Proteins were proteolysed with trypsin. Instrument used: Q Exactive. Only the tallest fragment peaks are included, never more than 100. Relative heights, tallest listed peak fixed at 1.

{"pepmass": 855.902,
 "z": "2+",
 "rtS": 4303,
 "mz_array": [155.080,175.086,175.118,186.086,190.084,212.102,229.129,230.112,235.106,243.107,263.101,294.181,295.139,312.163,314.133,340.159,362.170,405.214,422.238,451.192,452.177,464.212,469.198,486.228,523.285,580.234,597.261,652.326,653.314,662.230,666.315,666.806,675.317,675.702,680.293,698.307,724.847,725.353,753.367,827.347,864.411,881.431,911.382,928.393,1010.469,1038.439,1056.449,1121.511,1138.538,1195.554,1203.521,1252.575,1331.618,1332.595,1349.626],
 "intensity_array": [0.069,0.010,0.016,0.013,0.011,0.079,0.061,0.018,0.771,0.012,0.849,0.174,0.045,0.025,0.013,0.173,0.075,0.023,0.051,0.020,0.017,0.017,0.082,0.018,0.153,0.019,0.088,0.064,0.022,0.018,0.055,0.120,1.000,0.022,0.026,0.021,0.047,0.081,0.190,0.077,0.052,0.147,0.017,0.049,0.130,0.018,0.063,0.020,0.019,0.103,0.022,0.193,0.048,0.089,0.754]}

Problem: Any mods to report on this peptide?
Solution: No modification to report.

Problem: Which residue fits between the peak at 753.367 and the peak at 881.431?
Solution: The distance between the peaks is 128.064, which fits the residue mass of glutamine (Q), 128.059.

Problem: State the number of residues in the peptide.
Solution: 15 residues long.

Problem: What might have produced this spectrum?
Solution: DFVPGGQEQTETQFK
Confidence: 99%

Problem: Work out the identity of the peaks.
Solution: 675.317 y12 2+ | 263.101 b2 | 235.106 a2 | 1349.626 y12 | 1252.575 y11 | 753.367 y6 | 294.181 y2 | 340.159 internal PGGQ | 523.285 y4 | 881.431 y7 | 1010.469 y8 | 666.806 y12-NH3 2+ | 1195.554 y10 | 1332.595 y12-NH3 | 597.261 internal PGGQEQ | 469.198 internal PGGQE | 725.353 y13 2+ M+1 | 212.102 internal PGG | 362.170 b3 | 155.080 internal PG | 652.326 y5 | 666.315 y12-H2O 2+ | 864.411 y7-NH3 | 422.238 y3 | 1331.618 y12-H2O | 724.847 y13 2+ | 405.214 y3-NH3 | 1121.511 y9-NH3 | 1138.538 y9 | 230.112 internal QT | 186.086 internal GQ | 243.107 internal GGQ